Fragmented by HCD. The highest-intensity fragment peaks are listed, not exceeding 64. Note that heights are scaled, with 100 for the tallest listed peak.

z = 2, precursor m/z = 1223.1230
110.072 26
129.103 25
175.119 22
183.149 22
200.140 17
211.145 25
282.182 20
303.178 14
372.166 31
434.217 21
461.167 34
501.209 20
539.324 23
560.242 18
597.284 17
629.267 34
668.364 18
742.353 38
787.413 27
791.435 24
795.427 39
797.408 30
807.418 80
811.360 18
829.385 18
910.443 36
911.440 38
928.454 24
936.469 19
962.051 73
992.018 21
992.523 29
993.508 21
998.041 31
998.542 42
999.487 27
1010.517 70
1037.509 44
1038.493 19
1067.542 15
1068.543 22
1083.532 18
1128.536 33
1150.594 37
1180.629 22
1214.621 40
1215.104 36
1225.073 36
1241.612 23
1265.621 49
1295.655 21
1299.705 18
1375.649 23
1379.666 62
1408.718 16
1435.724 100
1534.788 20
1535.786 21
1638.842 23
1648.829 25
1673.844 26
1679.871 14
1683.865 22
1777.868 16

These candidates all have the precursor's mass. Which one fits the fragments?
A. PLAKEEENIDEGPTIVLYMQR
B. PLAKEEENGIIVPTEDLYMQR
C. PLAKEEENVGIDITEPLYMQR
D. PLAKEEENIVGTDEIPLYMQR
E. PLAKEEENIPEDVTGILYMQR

Answer: C
Ion types: b and y; matched: 13 for A, 13 for B, 25 for C, 17 for D and 13 for E.

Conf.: secure, 99%
Matched peaks:
y12 1435.724
y6 807.418
b9 1010.517
y10 1265.621
y8 1037.509
prec-NH3++ 1214.621
b8 911.440
y9 1150.594
b7 797.408
b9-H2O 992.523
b2 211.145
y14 1648.829
b5 539.324
b15 1638.842
b11 1180.629
y1 175.119
a2 183.149
y13 isotope 1535.786
b12 1295.655
b9-NH3 993.508
y3 434.217
y13 1534.788
b3 282.182
y7 936.469
b6 668.364
AK internal 200.140
y4 597.284
y15 1777.868
b13 1408.718
b10 1067.542
y2 303.178